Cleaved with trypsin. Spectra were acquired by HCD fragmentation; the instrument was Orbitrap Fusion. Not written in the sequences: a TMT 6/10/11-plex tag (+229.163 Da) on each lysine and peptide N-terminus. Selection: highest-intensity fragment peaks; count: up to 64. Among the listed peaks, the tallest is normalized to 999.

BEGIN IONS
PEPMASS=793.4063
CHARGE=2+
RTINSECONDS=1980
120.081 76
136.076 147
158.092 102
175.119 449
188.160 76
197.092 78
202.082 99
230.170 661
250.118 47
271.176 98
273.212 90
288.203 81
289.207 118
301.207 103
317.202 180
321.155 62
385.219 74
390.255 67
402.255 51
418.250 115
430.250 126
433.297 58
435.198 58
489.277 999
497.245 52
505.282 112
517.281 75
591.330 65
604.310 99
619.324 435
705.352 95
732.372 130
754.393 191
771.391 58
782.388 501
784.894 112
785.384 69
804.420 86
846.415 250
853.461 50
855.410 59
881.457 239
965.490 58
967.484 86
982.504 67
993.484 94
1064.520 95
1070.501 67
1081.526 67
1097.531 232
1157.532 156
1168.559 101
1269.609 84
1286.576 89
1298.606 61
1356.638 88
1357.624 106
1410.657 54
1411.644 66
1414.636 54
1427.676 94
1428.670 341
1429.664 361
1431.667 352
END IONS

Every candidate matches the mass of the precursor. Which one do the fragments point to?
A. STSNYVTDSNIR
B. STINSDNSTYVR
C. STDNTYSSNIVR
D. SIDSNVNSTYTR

Best fit: A
b and y ion matches: 19 for A, 5 for B, 5 for C and 3 for D.

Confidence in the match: firm, 99%
Labelled peaks:
mz,ion
136.076,imm Y
158.092,y1-NH3+
175.119,y1+
202.082,internal-SN
230.170,cleaved tag
271.176,y2-NH3+
288.203,y2+
289.207,a1+
317.202,b1+
385.219,y3-NH3+
390.255,a2+
418.250,b2+
489.277,y4+
505.282,b3+
591.330,a4+
604.310,y5+
619.324,b4+
705.352,y6+
754.393,a5+
782.388,b5+
784.894,p-NH3++
804.420,y7+
853.461,a6+
881.457,b6+
967.484,y8+
982.504,b7+
1081.526,y9+
1097.531,b8+
1168.559,y10+
1269.609,y11+
1298.606,b10+